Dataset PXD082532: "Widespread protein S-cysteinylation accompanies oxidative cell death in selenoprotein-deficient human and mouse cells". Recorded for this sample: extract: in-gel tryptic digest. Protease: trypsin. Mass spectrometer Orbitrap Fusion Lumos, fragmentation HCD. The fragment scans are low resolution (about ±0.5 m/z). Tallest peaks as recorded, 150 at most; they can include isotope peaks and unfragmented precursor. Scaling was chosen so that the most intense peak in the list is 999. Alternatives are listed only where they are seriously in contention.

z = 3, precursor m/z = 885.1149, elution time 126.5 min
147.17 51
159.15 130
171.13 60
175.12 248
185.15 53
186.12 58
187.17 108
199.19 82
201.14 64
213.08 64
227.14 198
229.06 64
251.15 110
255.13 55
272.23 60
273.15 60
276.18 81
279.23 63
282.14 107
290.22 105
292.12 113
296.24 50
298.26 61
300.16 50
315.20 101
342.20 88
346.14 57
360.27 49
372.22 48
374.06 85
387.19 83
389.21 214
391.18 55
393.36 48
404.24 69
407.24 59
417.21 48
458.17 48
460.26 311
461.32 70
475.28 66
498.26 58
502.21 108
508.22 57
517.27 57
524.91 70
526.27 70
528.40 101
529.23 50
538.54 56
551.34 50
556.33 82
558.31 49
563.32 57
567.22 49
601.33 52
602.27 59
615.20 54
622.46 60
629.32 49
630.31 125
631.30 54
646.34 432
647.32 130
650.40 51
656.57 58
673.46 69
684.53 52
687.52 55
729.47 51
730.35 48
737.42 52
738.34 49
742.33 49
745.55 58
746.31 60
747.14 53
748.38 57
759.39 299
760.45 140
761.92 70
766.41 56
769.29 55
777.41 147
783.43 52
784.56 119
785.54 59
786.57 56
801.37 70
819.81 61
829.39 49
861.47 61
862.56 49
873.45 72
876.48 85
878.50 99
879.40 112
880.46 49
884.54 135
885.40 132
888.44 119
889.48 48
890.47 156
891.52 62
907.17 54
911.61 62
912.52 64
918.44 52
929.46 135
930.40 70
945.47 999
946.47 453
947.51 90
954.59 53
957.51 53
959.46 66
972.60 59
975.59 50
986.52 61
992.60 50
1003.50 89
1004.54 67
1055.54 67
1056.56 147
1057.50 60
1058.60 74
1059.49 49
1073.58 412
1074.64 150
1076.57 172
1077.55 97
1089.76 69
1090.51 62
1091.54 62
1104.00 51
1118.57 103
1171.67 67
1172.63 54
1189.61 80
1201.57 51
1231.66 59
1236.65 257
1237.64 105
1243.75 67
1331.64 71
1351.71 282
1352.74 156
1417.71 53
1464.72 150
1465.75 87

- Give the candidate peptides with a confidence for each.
  VSLPEFQQFLLDYQGELWAVDR, confident, 99%

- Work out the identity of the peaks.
  945.47 [y8], 946.47 [y8 M+1], 646.34 [y5], 1073.58 [y9], 460.26 [y4], 759.39 [y6], 1351.71 [y11], 1236.65 [y10], 175.12 [y1], 389.21 [y3], 1076.57 [b9], 1352.74 [y11 M+1], 1464.72 [y12], 1074.64 [y9 M+1], 1056.56 [y9-NH3], 760.45 [y6 M+1], 929.46 [b8], 647.32 [y5 M+1], 159.15 [imm. W], 888.44 [y7], 879.40 [p-H2O^3], 187.17 [b2], 282.14 [b3-H2O], 290.22 [y2], 1237.64 [y10 M+1], 1077.55 [b9 M+1], 1465.75 [y12 M+1], 199.19 [b4^2], 1189.61 [b10], 526.27 [b5], 930.40 [b8 M+1], 461.32 [y4 M+1], 801.37 [b7], 673.46 [b6], 273.15 [y2-NH3], 1057.50 [y9-NH3 M+1], 1417.71 [b12], 783.43 [b7-H2O], 300.16 [b3], 629.32 [y5-NH3], 889.48 [y7 M+1], 372.22 [y3-NH3]

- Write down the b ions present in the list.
  b2, b3, b4, b5, b6, b7, b8, b9, b10 and b12.

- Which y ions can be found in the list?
  y1, y2, y3, y4, y5, y6, y7, y8, y9, y10, y11 and y12.

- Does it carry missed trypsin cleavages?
  No.

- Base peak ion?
  m/z 945.47 corresponds to y8, i.e. the last 8 residues (GELWAVDR), charge 1+.